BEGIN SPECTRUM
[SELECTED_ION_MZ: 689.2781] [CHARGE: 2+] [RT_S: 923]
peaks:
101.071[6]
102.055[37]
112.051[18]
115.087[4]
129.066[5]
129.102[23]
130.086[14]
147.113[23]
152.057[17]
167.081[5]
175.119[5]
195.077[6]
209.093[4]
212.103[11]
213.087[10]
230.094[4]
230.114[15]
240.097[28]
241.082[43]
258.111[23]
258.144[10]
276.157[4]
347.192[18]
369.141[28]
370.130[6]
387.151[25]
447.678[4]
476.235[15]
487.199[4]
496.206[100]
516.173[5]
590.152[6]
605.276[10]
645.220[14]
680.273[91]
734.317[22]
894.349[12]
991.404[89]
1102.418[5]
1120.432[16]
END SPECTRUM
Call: QEEPC(cam)EEEAEK
How sure: 99%
Modified residues: carbamidomethylation on C5; Molecular formula: C54H84N14O26S; Precursor error: +1.1 ppm; Backbone bonds with an ion: 9 of 10; From protein: Zinc finger protein 638 (ZNF638, Q14966); Protein's organism: Homo sapiens; Stretches of unproven order: Q1-E2
Labelled peaks:
101.071 a1
102.055 imm(E)
129.102 y1-H2O
130.086 y1-NH3
147.113 y1
230.114 a2
240.097 b2-H2O
241.082 b2-NH3
258.111 b2
258.144 y2-H2O
276.157 y2
347.192 y3
369.141 b3-H2O
370.130 b3-NH3
387.151 b3
447.678 y7²⁺
476.235 y4
487.199 y8-H2O²⁺
496.206 y8²⁺
516.173 int EEPC(cam)
605.276 y5
645.220 int PC(cam)EEE
680.273 p-H2O²⁺
734.317 y6
894.349 y7
991.404 y8
1120.432 y9

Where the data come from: The sample comes from Homo sapiens. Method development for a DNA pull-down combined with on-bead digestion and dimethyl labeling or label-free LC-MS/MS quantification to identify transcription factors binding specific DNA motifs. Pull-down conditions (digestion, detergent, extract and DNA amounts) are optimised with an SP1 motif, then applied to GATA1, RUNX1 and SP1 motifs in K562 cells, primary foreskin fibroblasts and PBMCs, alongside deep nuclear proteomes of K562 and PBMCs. MS/MS fragmentation: HCD.